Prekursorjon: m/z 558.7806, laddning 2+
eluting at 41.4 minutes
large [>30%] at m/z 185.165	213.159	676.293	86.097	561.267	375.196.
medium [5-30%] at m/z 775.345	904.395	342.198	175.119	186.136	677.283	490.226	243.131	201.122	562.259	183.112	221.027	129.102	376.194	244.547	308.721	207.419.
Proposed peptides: {"VELVDADNNK": "tentative, 60%", "VLEVDADNNK": "tentative, 40%"}
Neutral mass: 1115.547 Da
Fragment annotation (first sequence): 86.097 = imm L/I, 129.102 = y1-H2O, 185.165 = int LV-CO, 201.122 = a2, 213.159 = int LV, 243.131 = int EL, 342.198 = b3, 375.196 = y3, 490.226 = y4, 561.267 = y5, 676.293 = y6, 775.345 = y7

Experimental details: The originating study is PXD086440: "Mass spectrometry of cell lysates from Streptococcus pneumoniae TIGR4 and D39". Organisms in this study: Streptococcus pneumoniae TIGR4 and Streptococcus pneumoniae D39. Sample conditions: strain: D39; genotype: wild type; material: cell lysate; extract: size-exclusion fractions 4-5, >10 kDa, SDS-PAGE band. The sample was digested using trypsin. The data come from Q Exactive HF.